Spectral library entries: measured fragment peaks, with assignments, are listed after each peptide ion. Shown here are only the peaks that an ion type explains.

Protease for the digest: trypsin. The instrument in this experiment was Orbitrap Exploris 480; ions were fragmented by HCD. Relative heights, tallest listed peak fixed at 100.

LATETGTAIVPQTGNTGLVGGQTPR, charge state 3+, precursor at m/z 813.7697
157.134 7 a2
185.128 13 b2
226.118 31 internal PQ
231.096 9 internal TE
272.171 19 y2
286.174 8 b3
327.165 15 internal PQT
343.197 5 internal GTAI
373.220 8 y3
555.282 10 b6-H2O
558.299 18 y5
573.291 5 b6
599.276 13 internal PQTGNT
615.320 100 y6
674.336 8 b7
714.388 67 y7
727.359 25 b8-H2O
732.881 23 y15-H2O 2+
733.377 31 y15-NH3 2+
741.886 76 y15 2+
745.372 21 b8
782.408 6 y16-H2O 2+
782.909 6 y16-NH3 2+
791.421 14 y16 2+
827.470 18 y8
840.444 27 b9-H2O
858.454 25 b9
884.494 49 y9
939.513 27 b10-H2O
957.523 24 b10
985.541 17 y10
1099.578 10 y11
1156.609 19 y12
1257.651 26 y13
1464.760 8 y15-H2O
1465.745 11 y15-NH3
1482.762 16 y15
Probability: 0.99